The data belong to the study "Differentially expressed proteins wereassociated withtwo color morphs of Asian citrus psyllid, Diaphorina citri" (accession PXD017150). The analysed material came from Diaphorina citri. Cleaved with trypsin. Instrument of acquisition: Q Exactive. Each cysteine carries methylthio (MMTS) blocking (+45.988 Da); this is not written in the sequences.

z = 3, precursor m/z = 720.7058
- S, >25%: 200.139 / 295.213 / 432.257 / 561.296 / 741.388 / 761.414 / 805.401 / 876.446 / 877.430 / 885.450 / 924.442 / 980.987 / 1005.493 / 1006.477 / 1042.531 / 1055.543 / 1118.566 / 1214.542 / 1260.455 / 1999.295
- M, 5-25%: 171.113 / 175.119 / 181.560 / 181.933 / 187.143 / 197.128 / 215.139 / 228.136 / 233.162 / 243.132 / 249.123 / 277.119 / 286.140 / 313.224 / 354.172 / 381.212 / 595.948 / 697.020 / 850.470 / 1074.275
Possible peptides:
1. AKLE[Methyl]QTLDELEDSLEREK (15%)
2. AKLEQTLDE[Methyl]LEDSLEREK (15%)
3. AKLEQTLD[Methyl]ELEDSLEREK (5%)
These differ only in where the modification sits.
What each peak is (first sequence):
y3	432.257
y4	561.296
y6	761.414
y6(2+)	381.212
y7	876.446
y8	1005.493
y9	1118.566
y15(2+)	924.442
y16(2+)	980.987
b2	200.139
b3	313.224
b9	1042.531
b3-18	295.213
int. TL-28	187.143
int. TL-18	197.128
int. TL	215.139
int. EL	243.132